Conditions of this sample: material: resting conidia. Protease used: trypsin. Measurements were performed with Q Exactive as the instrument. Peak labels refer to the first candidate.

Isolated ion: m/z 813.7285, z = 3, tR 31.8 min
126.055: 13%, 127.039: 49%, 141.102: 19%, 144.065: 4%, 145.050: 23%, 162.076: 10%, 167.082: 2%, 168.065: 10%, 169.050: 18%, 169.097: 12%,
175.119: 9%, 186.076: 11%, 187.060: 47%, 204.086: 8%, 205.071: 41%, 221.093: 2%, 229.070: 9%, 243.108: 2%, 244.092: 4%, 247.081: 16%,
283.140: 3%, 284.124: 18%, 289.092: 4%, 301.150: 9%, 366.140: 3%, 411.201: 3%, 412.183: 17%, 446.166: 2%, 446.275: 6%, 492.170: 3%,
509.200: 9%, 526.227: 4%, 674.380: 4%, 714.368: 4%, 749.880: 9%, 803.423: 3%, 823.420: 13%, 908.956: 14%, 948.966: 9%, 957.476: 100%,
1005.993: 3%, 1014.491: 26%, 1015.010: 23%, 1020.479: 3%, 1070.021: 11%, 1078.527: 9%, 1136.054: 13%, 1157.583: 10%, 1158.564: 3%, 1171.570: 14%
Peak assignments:
y1 175.119
y4 446.275
y6 674.380
y7 803.423
y10 1157.583
y12++ 714.368
y13++ 749.880
y14++ 823.420
y16++ 908.956
y17++ 957.476
y18++ 1014.491
y19++ 1078.527
y20++ 1136.054
y21++ 1171.570
b2 169.097
b3 284.124
b4 412.183
b5 526.227
y17-NH3++ 948.966
y18-NH3++ 1005.993
y19-NH3++ 1070.021
b5-NH3 509.200
a2 141.102
internal-QN 243.108
internal-N[Deamidated]Q 244.092
Assignment: PAN[Deamidated]QNPGNFANRPQEEVESIAR (confident)
Modified residues: deamidation on N3
Theoretical neutral mass: 2438.1575 Da
Precursor error: +2.5 ppm
Bonds covered: 14 of 21
From protein: Conidiation-specific protein (Con-10), putative (AFUA_6G03210, Q4WD20)
Precursor neutral mass: 2438.164 Da
Order not fixed by the main ion series: G7-N8, N11-R12, P13-E15, V17-E18, S19-A21